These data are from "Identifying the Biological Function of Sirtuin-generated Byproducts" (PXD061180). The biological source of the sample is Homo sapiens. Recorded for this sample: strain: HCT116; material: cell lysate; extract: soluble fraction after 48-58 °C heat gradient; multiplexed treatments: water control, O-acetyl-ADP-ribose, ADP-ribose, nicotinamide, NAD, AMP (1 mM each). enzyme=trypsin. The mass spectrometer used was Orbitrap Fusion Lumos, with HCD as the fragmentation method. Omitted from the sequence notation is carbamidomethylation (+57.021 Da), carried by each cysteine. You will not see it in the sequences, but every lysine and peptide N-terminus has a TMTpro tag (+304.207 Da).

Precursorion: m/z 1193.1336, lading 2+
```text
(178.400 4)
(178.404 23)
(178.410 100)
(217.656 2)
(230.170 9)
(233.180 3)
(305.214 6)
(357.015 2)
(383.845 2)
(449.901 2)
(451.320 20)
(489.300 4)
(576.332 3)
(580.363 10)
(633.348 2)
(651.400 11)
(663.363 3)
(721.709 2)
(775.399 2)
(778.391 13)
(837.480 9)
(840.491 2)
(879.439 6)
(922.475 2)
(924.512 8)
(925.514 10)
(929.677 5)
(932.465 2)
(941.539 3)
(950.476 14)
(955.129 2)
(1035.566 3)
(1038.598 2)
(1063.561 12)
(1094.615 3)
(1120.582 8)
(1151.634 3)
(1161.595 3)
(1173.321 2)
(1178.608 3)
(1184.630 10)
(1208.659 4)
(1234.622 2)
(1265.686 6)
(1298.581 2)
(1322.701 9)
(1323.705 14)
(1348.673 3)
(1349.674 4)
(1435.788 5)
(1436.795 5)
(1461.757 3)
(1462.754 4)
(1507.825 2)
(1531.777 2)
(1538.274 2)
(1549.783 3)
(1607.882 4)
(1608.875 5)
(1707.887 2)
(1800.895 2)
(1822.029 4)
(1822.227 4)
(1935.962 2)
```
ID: PSSSDTALGGGGGLSWAEK (near certain, 99%)
PTMs: only the fixed ones; Chemical formula: C91[13C]14H167N23[15N]4O35; Theoretical neutral mass: 2384.2469 Da; Error: +2.4 ppm; Bond coverage: 17 of 18; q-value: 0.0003; Protein: Cyclin-dependent kinase 13 (CDK13, Q14004); Species: Homo sapiens; Stretches of unproven order: P1-S2
What each peak is:
451.32 → y1
950.48 → b7
778.39 → b5
1063.56 → b8
651.40 → y3
580.36 → y2
837.48 → y4
1322.70 → y11
924.51 → y5
1120.58 → b9
879.44 → b6
305.21 → tag ion
1265.69 → y10
1436.80 → y12 M+1
1608.88 → y14 M+1
1435.79 → y12
1607.88 → y14
1208.66 → y9
489.30 → b2
1462.75 → b14 M+1
1349.67 → b13 M+1
1035.57 → a8
663.36 → b4
1094.62 → y7
576.33 → b3
1151.63 → y8
1461.76 → b14
1348.67 → b13
633.35 → y10^2+
1234.62 → b11
932.47 → b7-H2O